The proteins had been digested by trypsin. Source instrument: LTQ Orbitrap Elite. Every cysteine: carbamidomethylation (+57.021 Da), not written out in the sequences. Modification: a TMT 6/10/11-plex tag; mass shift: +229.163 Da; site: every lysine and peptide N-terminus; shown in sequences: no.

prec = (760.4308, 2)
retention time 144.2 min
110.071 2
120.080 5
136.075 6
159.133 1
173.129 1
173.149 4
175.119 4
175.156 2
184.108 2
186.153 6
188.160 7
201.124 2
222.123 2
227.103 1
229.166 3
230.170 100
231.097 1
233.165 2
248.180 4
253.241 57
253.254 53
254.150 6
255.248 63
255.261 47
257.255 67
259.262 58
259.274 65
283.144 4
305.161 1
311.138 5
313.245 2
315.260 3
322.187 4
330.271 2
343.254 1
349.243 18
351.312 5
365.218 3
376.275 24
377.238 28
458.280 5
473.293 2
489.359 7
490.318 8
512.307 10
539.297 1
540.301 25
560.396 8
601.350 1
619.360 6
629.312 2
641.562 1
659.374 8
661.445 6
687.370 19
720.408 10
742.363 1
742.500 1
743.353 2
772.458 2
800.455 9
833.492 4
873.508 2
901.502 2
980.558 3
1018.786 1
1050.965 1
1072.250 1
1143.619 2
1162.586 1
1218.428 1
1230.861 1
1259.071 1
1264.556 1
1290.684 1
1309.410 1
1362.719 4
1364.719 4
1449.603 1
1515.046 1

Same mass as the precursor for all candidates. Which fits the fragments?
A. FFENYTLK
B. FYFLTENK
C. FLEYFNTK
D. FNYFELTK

B
Match counts for b and y ions: 4 for A, 12 for B, 6 for C and 3 for D.

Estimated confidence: 99%
Assigned peaks:
120.08	F immonium
136.08	Y immonium
230.17	whole tag
349.24	a1
376.28	y1
377.24	b1
473.29	y2-NH3
490.32	y2
512.31	a2
540.30	b2
601.35	y3-H2O
619.36	y3
659.37	a3
687.37	b3
720.41	y4
772.46	a4
800.46	b4
833.49	y5
873.51	a5
901.50	b5
980.56	y6
1143.62	y7